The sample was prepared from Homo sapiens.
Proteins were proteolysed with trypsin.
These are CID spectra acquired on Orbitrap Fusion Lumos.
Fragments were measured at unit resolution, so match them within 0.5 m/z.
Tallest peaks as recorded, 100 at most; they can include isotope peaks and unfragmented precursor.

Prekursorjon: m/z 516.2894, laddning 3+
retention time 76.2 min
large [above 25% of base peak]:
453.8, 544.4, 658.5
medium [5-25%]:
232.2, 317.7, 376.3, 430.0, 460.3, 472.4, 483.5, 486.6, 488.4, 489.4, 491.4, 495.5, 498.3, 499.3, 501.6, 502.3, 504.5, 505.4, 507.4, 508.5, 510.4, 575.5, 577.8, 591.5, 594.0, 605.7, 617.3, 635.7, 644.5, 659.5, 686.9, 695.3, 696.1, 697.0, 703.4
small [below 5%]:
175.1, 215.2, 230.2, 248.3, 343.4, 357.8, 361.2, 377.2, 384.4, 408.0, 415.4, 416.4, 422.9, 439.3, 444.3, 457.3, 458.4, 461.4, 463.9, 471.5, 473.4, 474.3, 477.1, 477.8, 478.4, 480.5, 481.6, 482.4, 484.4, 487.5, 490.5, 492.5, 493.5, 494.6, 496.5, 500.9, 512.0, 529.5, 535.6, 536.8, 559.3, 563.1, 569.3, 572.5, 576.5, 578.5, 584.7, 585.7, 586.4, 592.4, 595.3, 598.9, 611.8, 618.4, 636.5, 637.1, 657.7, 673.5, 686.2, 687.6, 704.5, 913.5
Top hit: (+229.16)-FTRPLQDVEGR, very strong
Calculated monoisotopic mass: 1545.8466 Da
Matched intensity: 33%
Bond coverage: 5 of 10
Source protein: Obscurin-like protein 1 (OBSL1, O75147)
Position in protein: 343-353
Observed mass: 1545.846 Da
Peak annotations: [(175.1, "y1"), (232.2, "y2"), (460.3, "y4"), (461.4, "y4 M+1"), (510.4, "parent-H2O³⁺"), (544.4, "b7²⁺"), (658.5, "b9²⁺"), (686.9, "b10²⁺"), (703.4, "y6"), (913.5, "y8")]